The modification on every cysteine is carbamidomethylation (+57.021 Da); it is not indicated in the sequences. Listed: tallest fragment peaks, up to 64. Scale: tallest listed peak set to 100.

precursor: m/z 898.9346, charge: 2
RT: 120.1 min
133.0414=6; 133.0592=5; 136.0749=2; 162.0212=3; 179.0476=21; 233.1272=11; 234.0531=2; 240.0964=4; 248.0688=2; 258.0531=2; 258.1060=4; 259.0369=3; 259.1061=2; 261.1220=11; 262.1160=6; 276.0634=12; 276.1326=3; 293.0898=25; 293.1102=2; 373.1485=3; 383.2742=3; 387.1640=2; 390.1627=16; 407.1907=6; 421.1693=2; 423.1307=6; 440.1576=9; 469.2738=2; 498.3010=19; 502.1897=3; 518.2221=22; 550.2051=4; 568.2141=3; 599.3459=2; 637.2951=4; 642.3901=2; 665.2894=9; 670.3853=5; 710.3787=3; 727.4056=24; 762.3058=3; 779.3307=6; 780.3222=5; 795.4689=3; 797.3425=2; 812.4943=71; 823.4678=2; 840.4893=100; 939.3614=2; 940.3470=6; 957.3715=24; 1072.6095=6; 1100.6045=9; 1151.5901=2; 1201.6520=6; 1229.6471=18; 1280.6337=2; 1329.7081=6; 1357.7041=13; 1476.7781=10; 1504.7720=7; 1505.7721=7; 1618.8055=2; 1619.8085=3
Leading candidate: RLLDTAGIPYEQFNC (0.99)
Elemental formula: C79H121N21O25S
Error: -0.9 ppm
Explained intensity: 91%
Backbone bonds with an ion: 12 of 14
Measured neutral mass: 1795.855 Da
Residues the ladder does not order: R1-L3
Labelled peaks: Imm-C(cam) 133.04 | Imm-Y 136.07 | y1 179.05 | internal PY-CO 233.13 | internal EQ-H2O 240.10 | internal EQ 258.11 | internal PY 261.12 | internal FN 262.12 | y2-NH3 276.06 | internal QF 276.13 | y2 293.09 | internal YE 293.11 | b3 383.27 | internal PYE 390.16 | internal YEQ 421.17 | y3-NH3 423.13 | y3 440.16 | b9²⁺ 469.27 | b4 498.30 | internal PYEQ 518.22 | y4-H2O 550.21 | y4 568.21 | b5 599.35 | a6 642.39 | internal PYEQF 665.29 | b6 670.39 | b7-NH3 710.38 | b7 727.41 | internal PYEQFN 779.33 | a8 812.49 | b8-NH3 823.47 | b8 840.49 | y7-H2O 939.36 | y7-NH3 940.35 | y7 957.37 | a10 1072.61 | b10 1100.60 | a11 1201.65 | b11 1229.65 | a12 1329.71 | b12 1357.70 | a13 1476.78 | b13 1504.77 | b13 M+1 1505.77 | b14 1618.81 | b14 M+1 1619.81

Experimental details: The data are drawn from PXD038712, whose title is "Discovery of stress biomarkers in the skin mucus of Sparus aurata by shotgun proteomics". The sample originates from Sparus aurata. The sample: material: skin mucus; treatment: hypoxia. Protease for the digest: trypsin. Analysis was carried out on Q Exactive.